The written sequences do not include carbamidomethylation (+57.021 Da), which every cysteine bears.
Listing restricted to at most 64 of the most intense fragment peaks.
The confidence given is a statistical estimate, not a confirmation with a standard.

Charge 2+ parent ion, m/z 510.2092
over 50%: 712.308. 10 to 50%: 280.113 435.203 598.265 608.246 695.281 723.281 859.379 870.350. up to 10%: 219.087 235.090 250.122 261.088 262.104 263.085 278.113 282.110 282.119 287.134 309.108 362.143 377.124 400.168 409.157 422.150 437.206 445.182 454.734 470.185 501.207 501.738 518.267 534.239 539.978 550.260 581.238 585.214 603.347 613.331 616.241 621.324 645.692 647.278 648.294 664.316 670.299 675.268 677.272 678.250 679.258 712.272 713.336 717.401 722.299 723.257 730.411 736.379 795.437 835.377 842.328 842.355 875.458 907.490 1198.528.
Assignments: 712.31 = y5+ | 859.38 = y6+ | 598.27 = y4+ | 695.28 = y5-NH3+ | 280.11 = a2+ | 435.20 = y3+ | 842.36 = y6-NH3+ | 422.15 = b3+ | 409.16 = int. NYM | 581.24 = y4-NH3+ | 278.11 = int. NY | 287.13 = y2-NH3+ | 585.21 = b4+ | 501.21 = prec-H2O++
Plausible peptides:
1) CFNYMER | 99%
PTMs: only the fixed ones | Elemental formula: C43H62N12O13S2 | Monoisotopic mass: 1018.4001 Da | Precursor error: +3.7 ppm | Share of listed intensity explained: 63% | Bond coverage: 4 of 6 | Precursor neutral mass: 1018.404 Da

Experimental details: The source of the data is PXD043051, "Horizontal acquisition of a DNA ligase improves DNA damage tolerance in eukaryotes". Taxon: Adineta vaga. Recorded for this sample: material: whole animal soluble protein extract. Cleaved with trypsin. Note that the instrument was timsTOF Pro.